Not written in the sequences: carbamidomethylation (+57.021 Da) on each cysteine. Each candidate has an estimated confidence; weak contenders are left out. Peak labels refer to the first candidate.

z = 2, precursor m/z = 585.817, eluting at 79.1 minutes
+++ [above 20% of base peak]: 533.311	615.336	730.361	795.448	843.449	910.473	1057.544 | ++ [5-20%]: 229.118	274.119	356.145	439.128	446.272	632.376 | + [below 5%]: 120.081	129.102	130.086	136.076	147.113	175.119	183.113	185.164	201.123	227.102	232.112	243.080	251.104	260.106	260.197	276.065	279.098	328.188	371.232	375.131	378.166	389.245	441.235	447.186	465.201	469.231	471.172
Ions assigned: 147.11 = y1, 260.20 = y2, 389.25 = y3, 615.34 = y5, 730.36 = y6, 843.45 = y7, 1057.54 = y9, 229.12 = b2, 328.19 = b3, 129.10 = y1-H2O, 130.09 = y1-NH3, 371.23 = y3-H2O, 201.12 = a2, 227.10 = internal-PE, 356.15 = internal-PEE, 469.23 = internal-PEEL, 471.17 = internal-DPEE
Assignment: IDVLDPEELK, almost certain
Modifications: none
Monoisotopic mass: 1169.6180 Da
Bonds covered: 8 of 9
Organism: Homo sapiens
Stretches of unproven order: P6-E7

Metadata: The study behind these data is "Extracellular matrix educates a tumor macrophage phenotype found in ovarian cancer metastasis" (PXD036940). In terms of species, the sample is from Homo sapiens. Experimental condition: clinical group: ovarian cancer metastasis; extract: ECM enrichment, urea solubilization, trypsin digest. Digestion enzyme: trypsin. Mass spectrometer used: Q Exactive.